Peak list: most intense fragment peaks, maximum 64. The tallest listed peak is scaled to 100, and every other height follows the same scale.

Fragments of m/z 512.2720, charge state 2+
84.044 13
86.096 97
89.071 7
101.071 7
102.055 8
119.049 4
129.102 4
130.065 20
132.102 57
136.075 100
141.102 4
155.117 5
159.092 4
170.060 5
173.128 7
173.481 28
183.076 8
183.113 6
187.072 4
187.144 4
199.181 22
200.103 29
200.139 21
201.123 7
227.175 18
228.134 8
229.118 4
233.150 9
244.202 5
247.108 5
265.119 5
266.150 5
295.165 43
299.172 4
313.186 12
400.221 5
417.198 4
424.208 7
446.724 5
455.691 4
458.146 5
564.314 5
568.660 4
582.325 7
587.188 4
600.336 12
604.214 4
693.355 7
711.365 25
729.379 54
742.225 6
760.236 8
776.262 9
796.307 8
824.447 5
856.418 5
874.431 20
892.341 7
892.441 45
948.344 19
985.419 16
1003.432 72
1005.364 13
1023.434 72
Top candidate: AQLSTVEYI (very high, 99%)
Formula: C46H74N10O16; Mass error: +1.0 ppm; Intensity explained: 56%; Protein: Solute carrier family 25 member 32 (SLC25A32, Q9H2D1); Location: 220-228; Neutral mass: 1022.529 Da; Stretches of unproven order: A1-Q2, T5-V6
Annotated peaks: imm(E-H2O) 84.044; imm(L/I) 86.096; imm(Q) 101.071; imm(E) 102.055; y1 132.102; imm(Y) 136.075; internal LS-CO 173.128; b2-NH3 183.076; internal LS-H2O 183.113; b2 200.103; internal LS 201.123; internal VE 229.118; y2 295.165; b3 313.186; b4 400.221; internal STVE 417.198; y3 424.208; b6-H2O 582.325; b6 600.336; y6-H2O 693.355; y6 711.365; b7 729.379; y7 824.447; b8-H2O 874.431; b8 892.441

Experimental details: The sample was taken from Homo sapiens. Experimental condition: run type: fraction series; strain: SK-N-MC expressing HLA-A*02:01; material: cells; health: Ewing sarcoma; treatment: untreated; extract: HLA class I peptides (bb7.2 immunoprecipitation); fraction: 1. Which protease was used? None; the peptides were measured undigested. Acquisition was done on Orbitrap Fusion.